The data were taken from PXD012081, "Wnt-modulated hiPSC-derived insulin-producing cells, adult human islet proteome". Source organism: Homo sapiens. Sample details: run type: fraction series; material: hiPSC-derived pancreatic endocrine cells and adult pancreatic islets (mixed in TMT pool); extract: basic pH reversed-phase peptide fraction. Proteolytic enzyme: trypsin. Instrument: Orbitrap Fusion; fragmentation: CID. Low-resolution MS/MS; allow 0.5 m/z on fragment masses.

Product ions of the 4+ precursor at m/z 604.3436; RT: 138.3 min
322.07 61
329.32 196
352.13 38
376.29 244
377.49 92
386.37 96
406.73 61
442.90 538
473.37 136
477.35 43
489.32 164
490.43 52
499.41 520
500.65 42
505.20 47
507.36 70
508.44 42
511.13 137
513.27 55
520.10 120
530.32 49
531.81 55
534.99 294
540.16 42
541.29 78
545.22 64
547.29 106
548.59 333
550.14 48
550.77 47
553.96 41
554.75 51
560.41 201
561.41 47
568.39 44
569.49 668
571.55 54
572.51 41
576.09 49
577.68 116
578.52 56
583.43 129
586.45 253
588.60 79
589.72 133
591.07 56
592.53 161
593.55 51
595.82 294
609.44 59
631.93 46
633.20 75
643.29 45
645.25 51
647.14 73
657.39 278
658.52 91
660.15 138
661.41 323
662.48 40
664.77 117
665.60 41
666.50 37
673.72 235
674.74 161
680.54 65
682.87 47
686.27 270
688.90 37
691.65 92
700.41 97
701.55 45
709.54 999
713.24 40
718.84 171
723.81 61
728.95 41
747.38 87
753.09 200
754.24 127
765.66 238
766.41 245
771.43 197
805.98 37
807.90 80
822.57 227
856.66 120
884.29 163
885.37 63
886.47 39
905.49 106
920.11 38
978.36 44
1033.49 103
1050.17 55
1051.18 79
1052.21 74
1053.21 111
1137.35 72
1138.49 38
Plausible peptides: {"[+229.1629]-NNQGQLIAEPFYHLPSK[+229.1629]": "leaning"}
Identified fragments: 376.29 = y1+, 560.41 = y3+, 609.44 = y8++, 709.54 = y10++, 766.41 = y11++, 511.13 = y11+++, 822.57 = y12++, 548.59 = y12+++, 586.45 = b3+, 643.29 = b4+, 771.43 = b5+, 442.90 = b6++, 499.41 = b7++, 534.99 = b8++, 673.72 = y4+ or y9++, 561.41 = y3+ 13C